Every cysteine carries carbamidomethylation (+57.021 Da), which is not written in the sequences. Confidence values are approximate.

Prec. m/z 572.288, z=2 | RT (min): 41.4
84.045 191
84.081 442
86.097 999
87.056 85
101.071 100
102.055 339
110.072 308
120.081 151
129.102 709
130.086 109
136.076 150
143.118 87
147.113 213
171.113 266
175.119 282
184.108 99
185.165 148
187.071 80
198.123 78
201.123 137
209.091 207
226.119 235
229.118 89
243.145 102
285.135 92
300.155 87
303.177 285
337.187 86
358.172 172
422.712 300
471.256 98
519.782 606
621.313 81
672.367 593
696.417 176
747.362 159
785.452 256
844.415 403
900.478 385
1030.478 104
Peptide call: LGEPSEIDQR (99%)
PTMs: none
Formula: C47H78N14O19
Theoretical neutral mass: 1142.5568 Da
Intensity explained: 38%
Bond coverage: 6 of 9
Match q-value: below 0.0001
Protein match: WASH complex subunit 4 (WASHC4, Q2M389)
Location: 303-312
Residues whose order the peaks leave open: S5-D8
Peak identities: y1 (175.119), y2 (303.177), y6 (747.362), y7 (844.415), y7++ (422.712), y9 (1030.478), b2 (171.113), b3 (300.155), a2 (143.118), Imm-E-H2O (84.045), Imm-L/I (86.097), Imm-Q (101.071), Imm-E (102.055)

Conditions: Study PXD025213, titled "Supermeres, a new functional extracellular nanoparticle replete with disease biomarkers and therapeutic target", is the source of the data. Sample organism: Homo sapiens. Digestion was done with trypsin. Acquired on Q Exactive Plus with HCD.